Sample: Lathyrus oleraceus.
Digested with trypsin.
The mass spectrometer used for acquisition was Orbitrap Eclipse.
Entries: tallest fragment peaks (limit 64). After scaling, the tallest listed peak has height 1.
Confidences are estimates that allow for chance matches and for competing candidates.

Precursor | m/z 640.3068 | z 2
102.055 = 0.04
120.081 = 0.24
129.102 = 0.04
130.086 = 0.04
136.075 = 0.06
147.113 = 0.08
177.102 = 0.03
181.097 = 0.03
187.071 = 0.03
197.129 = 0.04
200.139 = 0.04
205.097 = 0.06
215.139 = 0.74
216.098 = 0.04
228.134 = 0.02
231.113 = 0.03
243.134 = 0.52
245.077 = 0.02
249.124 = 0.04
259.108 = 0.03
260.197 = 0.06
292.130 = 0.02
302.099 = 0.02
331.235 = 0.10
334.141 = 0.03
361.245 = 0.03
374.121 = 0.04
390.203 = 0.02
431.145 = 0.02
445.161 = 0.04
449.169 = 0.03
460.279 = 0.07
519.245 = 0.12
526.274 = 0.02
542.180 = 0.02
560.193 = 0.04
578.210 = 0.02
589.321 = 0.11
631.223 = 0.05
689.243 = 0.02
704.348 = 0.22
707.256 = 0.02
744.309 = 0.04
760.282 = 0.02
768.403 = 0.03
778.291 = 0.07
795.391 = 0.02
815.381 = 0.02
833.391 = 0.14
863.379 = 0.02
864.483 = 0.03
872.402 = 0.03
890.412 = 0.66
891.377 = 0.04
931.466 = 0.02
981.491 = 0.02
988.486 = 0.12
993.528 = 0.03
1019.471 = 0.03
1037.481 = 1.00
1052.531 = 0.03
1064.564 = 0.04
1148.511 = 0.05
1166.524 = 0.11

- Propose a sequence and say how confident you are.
  LEFGEDEEALK - 0.99

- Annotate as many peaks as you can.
  147.113	y1
260.197	y2
331.235	y3
460.279	y4
589.321	y5
704.348	y6
833.391	y7
890.412	y8
1037.481	y9
519.245	y9^2
1166.524	y10
243.134	b2
390.203	b3
129.102	y1-H2O
130.086	y1-NH3
815.381	y7-H2O
872.402	y8-H2O
1019.471	y9-H2O
1148.511	y10-H2O
215.139	a2
177.102	int(FG-CO)
187.071	int(GE)
205.097	int(FG)
245.077	int(ED)
302.099	int(GED)
334.141	int(EFG)
374.121	int(EDE)
431.145	int(GEDE)
445.161	int(DEEA)
449.169	int(FGED)
102.055	imm E
120.081	imm F